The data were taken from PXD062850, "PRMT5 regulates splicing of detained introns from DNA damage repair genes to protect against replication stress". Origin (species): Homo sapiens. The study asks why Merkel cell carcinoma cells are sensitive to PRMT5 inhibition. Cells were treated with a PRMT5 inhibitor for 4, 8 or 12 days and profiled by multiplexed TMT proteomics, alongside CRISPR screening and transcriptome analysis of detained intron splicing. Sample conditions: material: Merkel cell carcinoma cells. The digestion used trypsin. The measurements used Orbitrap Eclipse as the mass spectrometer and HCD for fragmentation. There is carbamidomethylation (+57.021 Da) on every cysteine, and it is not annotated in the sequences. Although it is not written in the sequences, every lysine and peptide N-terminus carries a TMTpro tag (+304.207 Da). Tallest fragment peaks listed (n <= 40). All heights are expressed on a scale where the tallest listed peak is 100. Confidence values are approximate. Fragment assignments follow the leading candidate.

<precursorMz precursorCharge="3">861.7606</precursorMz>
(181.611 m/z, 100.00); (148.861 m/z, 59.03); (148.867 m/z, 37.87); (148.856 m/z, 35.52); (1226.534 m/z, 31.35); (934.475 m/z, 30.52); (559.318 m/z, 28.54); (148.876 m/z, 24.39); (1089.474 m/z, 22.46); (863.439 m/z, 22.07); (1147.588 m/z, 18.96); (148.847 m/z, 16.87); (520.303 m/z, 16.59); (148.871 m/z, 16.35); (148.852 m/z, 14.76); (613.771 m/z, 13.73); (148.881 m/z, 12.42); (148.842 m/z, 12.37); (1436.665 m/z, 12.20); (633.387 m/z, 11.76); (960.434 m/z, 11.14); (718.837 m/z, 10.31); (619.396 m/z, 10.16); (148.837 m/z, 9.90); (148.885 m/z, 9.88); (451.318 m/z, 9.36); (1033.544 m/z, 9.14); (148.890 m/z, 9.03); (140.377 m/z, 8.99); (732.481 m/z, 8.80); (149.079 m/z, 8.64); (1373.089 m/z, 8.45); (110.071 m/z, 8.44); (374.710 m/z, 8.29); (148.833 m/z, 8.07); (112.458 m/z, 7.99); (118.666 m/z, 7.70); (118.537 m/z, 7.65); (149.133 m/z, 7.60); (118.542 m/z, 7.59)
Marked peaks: 559.318 (y5); 960.434 (y9); 1089.474 (y10); 1226.534 (y11); 613.771 (y11^2+); 1436.665 (y13); 718.837 (y13^2+); 520.303 (b3); 633.387 (b4); 863.439 (b6); 934.475 (b7); 1033.544 (b8); 1147.588 (b9); 110.071 (immonium H)
Assignment: GSALDDAVNPLHENGDDSLSPR 90%
PTMs: only the fixed ones | Error: +2.6 ppm | Protein: PHD finger protein 20 (PHF20, Q9BVI0) | Protein positions: 861-882 | Species: Homo sapiens